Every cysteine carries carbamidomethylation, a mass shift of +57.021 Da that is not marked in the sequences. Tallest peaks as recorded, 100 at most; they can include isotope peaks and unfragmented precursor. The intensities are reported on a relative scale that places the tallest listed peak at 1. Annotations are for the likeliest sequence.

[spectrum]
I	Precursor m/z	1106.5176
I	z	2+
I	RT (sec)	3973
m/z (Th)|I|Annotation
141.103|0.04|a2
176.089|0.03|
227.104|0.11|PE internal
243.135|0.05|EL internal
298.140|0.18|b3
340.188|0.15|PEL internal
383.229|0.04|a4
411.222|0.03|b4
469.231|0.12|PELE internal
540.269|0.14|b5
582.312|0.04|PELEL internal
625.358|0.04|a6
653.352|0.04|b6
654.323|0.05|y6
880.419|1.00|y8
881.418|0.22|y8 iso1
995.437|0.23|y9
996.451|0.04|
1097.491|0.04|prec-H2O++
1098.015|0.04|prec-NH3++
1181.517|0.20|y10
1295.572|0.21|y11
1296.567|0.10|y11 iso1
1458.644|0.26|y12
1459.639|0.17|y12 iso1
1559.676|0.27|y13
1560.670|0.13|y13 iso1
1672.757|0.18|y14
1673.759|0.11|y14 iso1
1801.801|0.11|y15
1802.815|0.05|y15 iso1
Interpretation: APELELTYNWDPETYTGGR, probability 99%
Molecular formula: C99H142N24O34; Calculated monoisotopic mass: 2211.0120 Da; Mass error: +3.9 ppm; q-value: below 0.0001; Source protein: Aldoketomutase (gloA, Q57CM6); Protein positions: 58-76; Species: Brucella abortus; Observed mass: 2211.021 Da; Stretches of unproven order: A1-E3, P12-E13, T14-R19

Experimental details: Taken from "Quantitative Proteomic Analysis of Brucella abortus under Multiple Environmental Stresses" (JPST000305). The specimen is from Brucella abortus. The sample: strain: 104-M; material: cells. Enzyme used for proteolysis: trypsin. The mass spectrometer was Q Exactive.